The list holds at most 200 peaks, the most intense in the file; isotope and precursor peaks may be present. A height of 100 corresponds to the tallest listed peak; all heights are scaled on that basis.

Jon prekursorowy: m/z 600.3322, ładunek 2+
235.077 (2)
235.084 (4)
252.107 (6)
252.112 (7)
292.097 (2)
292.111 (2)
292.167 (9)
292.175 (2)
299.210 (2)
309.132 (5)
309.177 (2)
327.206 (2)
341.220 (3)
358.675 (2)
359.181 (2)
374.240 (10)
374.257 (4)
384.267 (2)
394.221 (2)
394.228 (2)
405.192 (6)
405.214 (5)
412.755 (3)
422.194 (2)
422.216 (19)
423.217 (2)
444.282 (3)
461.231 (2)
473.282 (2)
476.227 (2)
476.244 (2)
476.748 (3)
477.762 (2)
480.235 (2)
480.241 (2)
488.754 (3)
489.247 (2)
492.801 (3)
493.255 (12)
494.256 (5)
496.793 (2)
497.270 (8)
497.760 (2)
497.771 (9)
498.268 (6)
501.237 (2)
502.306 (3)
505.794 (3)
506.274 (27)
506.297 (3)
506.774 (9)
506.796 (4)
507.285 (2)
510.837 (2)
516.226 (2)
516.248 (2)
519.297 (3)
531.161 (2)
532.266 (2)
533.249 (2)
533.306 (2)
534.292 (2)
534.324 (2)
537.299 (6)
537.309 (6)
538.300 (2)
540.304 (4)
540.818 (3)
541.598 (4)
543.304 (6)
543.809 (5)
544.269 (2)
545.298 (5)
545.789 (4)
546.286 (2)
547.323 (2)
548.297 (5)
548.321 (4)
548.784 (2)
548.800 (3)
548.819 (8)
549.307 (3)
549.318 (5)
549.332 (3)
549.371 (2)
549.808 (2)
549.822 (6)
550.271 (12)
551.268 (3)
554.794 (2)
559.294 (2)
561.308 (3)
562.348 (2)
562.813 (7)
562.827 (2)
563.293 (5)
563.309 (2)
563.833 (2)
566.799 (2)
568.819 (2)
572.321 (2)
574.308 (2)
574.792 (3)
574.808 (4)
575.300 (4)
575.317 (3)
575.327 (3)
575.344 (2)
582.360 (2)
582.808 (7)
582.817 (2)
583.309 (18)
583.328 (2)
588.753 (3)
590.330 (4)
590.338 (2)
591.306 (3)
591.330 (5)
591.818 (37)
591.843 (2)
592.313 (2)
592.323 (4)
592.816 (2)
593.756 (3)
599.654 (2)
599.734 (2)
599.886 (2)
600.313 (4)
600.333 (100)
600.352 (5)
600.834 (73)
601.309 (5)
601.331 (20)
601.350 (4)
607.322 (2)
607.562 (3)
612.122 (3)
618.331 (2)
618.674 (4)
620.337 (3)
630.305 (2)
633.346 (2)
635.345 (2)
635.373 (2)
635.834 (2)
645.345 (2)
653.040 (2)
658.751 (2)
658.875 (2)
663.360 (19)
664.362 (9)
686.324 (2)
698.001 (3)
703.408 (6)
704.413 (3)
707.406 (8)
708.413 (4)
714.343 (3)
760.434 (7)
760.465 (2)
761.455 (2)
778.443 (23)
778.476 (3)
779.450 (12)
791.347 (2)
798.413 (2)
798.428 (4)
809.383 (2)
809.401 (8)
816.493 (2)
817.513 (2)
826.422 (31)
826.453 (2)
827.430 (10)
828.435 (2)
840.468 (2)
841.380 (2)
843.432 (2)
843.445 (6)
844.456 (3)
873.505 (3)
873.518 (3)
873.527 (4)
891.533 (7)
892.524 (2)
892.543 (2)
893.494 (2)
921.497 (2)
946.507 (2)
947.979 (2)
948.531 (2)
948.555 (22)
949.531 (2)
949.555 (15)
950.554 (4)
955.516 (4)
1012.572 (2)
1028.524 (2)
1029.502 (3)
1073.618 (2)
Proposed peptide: NHGIAGLYKGLG (99%)
Modified residues: none
Formula: C54H86N16O15
Calculated monoisotopic mass: 1198.6459 Da
Mass error: +3.3 ppm
Matched intensity: 60%
Backbone bonds with an ion: 11 of 11
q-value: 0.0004
Protein match: Mitochondrial glutamate carrier 1 (Slc25a22, Q9D6M3)
Protein positions: 180-191
Species: Mus musculus
Observed mass: 1198.650 Da
Order taken from the database: none
Fragment ions:
b2-17: 235.08
b2: 252.11
YK internal: 292.17
KGL internal: 299.21
b3: 309.13
y4: 374.24
a4: 394.22
b4-17: 405.19
AGLY internal: 405.21
b4: 422.22
b4 M+1: 423.22
b5-17: 476.23
b9^2: 477.76
b5: 493.26
b5 M+1: 494.26
b10-18^2: 497.27
b10-17^2: 497.76
b10-18^2 M+1: 497.77
b10-18^2 M+2: 498.27
b10^2: 506.27
b10^2 M+1: 506.77
b6-18: 532.27
b6-17: 533.25
y5: 537.30
y5 M+1: 538.30
y11^2: 543.30
y11^2 M+1: 543.81
b6: 550.27
b11^2: 562.81
prec-18^2: 591.33
prec-17^2: 591.82
prec-17^2 M+1: 592.32
prec^2: 600.33
prec^2 M+1: 600.83
prec^2 M+2: 601.33
b7-18: 645.35
b7: 663.36
b7 M+1: 664.36
y7: 707.41
y7 M+1: 708.41
y8: 778.44
y8 M+1: 779.45
a8: 798.43
b8-17: 809.40
b8: 826.42
b8 M+1: 827.43
b8 M+2: 828.44
y9: 891.53
y9 M+1: 892.54
y10: 948.56
y10 M+1: 949.56
y10 M+2: 950.55

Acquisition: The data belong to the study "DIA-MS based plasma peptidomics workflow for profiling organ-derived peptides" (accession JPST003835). The sample was prepared from Mus musculus. Conditions of this sample: material: liver; extract: endogenous peptide extract. Sample preparation did not include digestion with a protease. Spectrometer: timsTOF HT.